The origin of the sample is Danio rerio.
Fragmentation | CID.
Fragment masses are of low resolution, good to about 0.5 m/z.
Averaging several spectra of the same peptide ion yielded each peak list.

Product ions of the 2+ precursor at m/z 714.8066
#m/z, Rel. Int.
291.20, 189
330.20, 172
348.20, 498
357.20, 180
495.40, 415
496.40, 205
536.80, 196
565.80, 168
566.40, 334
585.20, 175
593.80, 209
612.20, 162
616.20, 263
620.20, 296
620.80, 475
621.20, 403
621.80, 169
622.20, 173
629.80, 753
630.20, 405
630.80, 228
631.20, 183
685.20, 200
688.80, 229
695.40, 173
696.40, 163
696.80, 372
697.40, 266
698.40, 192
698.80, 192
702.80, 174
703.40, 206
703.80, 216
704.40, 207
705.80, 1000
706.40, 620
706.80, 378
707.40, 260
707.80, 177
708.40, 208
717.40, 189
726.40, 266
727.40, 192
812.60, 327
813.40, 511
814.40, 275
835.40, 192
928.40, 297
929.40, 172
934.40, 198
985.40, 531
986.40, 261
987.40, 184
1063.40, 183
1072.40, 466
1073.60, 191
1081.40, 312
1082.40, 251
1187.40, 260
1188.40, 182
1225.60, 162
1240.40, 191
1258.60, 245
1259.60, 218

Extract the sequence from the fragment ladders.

The neutral mass of the precursor (m/z 714.8066, 2+) is 1427.599 Da.

From a start of water plus a proton (19.018), the y ions read from the C-terminal end:
y(n) 291.20: +272.18 = a stretch that the mass alone does not identify
y(n) 348.20: +57.00 = G
y(n) 495.40: +147.20 = F
y(n) 566.40: +71.00 = A
y(n) 726.40: +160.00 = tentatively C + G, order unknown
y(n) 813.40: +87.00 = S
y(n) 928.40: +115.00 = D
y(n) 985.40: +57.00 = G
y(n) 1072.40: +87.00 = S
y(n) 1187.40: +115.00 = D
y(n) 1258.60: +71.20 = A
From the last y ion up to MH+: 170.01 = tentatively A + V, or G + L/I, order unknown

b ions read from the N-terminal end; the starting point is a proton (1.007):
b(n) 357.20: +356.19 = a stretch that the mass alone does not identify
b(n) 616.20: +259.00 = tentatively C + R, or K/Q + M, order unknown
b(n) 703.40: +87.20 = S
b(n) 934.40: +231.00 = tentatively C + K/Q, order unknown
b(n) 1081.40: +147.00 = F
b(n) 1225.60: +144.20 = tentatively G + S, order unknown
Going from the last b ion to the whole peptide (MH+ minus water): 185.00 = tentatively A + N, or G + K/Q, order unknown

The complement of y 291.20 lies 87.19 from b 1225.60: S

The steps fix {170.01}ADSGDS{160.00}AFGS{185.00}, where a mass stands for residues that they leave open.

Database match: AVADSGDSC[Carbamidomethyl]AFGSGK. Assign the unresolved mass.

170.01 Da is AV, whose residues add up to 170.106.
160.00 Da is C[Carbamidomethyl], whose residues add up to 160.031.
185.00 Da is GK, whose residues add up to 185.116.
Peptide mass: 1427.599 Da (calculated).

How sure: high
Assigned peaks: 291.20 -> y3 | 330.20 -> y4-H2O | 348.20 -> y4 | 357.20 -> b4 | 495.40 -> y5 | 536.80 -> y11^2 | 566.40 -> y6 | 616.20 -> b7 | 629.80 -> y13^2 | 685.20 -> b8-H2O | 703.40 -> b8 | 705.80 -> precursor-H2O^2 | 726.40 -> y7 | 813.40 -> y8 | 814.40 -> y8 iso1 | 928.40 -> y9 | 929.40 -> y9 iso1 | 934.40 -> b10 | 985.40 -> y10 | 986.40 -> y10 iso1 | 1063.40 -> b11-H2O | 1072.40 -> y11 | 1073.60 -> y11 iso1 | 1081.40 -> b11 | 1082.40 -> b11 iso1 | 1187.40 -> y12 | 1188.40 -> y12 iso1 | 1225.60 -> b13 | 1258.60 -> y13 | 1259.60 -> y13 iso1